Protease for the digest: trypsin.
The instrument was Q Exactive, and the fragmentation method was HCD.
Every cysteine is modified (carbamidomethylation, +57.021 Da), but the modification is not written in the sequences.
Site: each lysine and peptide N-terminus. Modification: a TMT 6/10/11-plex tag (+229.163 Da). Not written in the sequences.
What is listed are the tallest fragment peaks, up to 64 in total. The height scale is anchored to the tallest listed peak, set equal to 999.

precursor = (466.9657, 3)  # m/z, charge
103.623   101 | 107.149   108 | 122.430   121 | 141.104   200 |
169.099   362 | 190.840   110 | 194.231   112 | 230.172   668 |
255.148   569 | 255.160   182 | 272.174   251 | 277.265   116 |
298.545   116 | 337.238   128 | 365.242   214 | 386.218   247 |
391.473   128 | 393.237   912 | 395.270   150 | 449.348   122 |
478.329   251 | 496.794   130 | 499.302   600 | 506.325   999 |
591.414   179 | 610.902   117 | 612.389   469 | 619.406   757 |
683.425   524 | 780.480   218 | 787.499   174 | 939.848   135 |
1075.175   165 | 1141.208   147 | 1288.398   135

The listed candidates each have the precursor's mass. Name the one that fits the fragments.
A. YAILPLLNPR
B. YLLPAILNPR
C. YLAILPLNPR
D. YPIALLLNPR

B, YLLPAILNPR.

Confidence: almost certain, 99%
Fragment assignments: 506.33 (b2), 393.24 (b1), 619.41 (b3), 230.17 (intact tag), 499.30 (y4), 255.15 (y2-NH3), 683.43 (y6), 612.39 (y5), 169.10 (internal PA), 478.33 (a2), 272.17 (y2), 386.22 (y3), 780.48 (y7), 365.24 (a1), 141.10 (internal PA-CO), 591.41 (a3), 787.50 (b5), 395.27 (internal LLPA)